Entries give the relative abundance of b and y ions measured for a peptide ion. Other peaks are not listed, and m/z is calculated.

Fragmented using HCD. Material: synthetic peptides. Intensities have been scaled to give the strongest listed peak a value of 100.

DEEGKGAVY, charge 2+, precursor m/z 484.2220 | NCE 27
182.0812 100 y1
245.0768 58 b2
281.1496 14 y2
344.1508 3 b7^2
374.1194 8 b3
431.1409 3 b4
537.3031 4 y5
559.2358 4 b5
594.3246 39 y6
616.2573 3 b6
687.2944 45 b7
723.3672 59 y7
786.3629 49 b8

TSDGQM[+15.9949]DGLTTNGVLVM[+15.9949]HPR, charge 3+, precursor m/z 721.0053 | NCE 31
175.1190 9 y1
189.0870 19 b2
272.1717 39 y2
278.6367 4 y4^2
304.1139 8 b3
328.1709 4 y5^2
361.1354 3 b4
384.7129 22 y6^2
409.2306 26 y3
434.2471 4 y7^2
489.1940 6 b5
519.7793 10 y9^2
556.2661 41 y4
570.3032 4 y10^2
620.8270 12 y11^2
655.3344 52 y5
705.8798 11 y13^2
751.2563 8 b7
763.3932 12 y14^2
768.4185 100 y6
808.2778 8 b8
836.9109 13 y15^2
867.4869 11 y7
921.3618 9 b9
924.5084 33 y8
929.4509 9 y17^2
986.9644 10 y18^2
1022.4095 4 b10
1038.5513 21 y9
1139.5990 15 y10
1240.6467 13 y11
1294.5216 9 b13

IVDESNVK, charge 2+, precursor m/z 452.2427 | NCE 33
147.1128 5 y1
213.1598 13 b2
246.1812 7 y2
360.2242 5 y3
447.2562 18 y4
576.2988 19 y5
691.3257 100 y6
790.3941 43 y7

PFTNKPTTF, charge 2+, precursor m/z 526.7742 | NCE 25
166.0863 18 y1
245.1284 48 b2
267.1339 14 y2
346.1761 9 b3
393.7109 2 b7^2
444.2347 20 b8^2
460.2191 5 b4
465.2344 22 y4
478.2478 2 y8^2
588.3140 11 b5
593.3293 6 y5
685.3668 2 b6
707.3723 15 y6
786.4145 9 b7
808.4199 100 y7
887.4622 7 b8
955.4883 36 y8

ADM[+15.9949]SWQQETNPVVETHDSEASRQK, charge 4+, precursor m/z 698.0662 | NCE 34
147.1128 14 y1
187.0713 9 b2
240.1329 10 y6^3
334.1067 18 b3
353.1722 4 y9^3
421.1388 13 b4
518.3045 8 y4
528.2655 21 y14^3
529.2547 21 y9^2
579.7785 24 y10^2
589.3416 13 y5
607.2181 14 b5
644.2998 21 y11^2
693.8340 73 y12^2
718.3842 6 y6
728.3489 6 y19^3
735.2767 11 b6
743.3682 28 y13^2
791.8947 100 y14^2
805.4163 31 y7
848.9161 13 y15^2
899.4399 13 y16^2
920.4432 31 y8
1057.5021 18 y9
1158.5498 22 y10
1287.5924 17 y11
1386.6608 10 y12

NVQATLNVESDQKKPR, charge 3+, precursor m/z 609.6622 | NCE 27
214.1186 20 b2
272.1717 5 y2
342.1772 8 b3
400.2667 2 y3
413.2143 3 b4
429.7432 1 y7^2
494.2645 2 y8^2
543.7988 3 y9^2
600.8202 10 y10^2
656.4202 3 y5
657.3622 11 y11^2
707.8860 27 y12^2
743.4046 55 y13^2
807.4339 100 y14^2
858.4792 3 y7
987.5218 3 y8
1086.5902 2 y9
1200.6332 2 y10

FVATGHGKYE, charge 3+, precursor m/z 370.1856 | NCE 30
148.0604 59 y1
247.1441 21 b2
311.1237 43 y2
317.1532 100 y5^2
335.6690 5 b7^2
345.6639 73 y6^2
396.1878 90 y7^2
431.7063 85 y8^2
439.2187 13 y3
481.2481 35 b9^2
496.2402 62 y4
633.2991 32 y5
690.3206 39 y6
791.3682 30 y7
862.4053 15 y8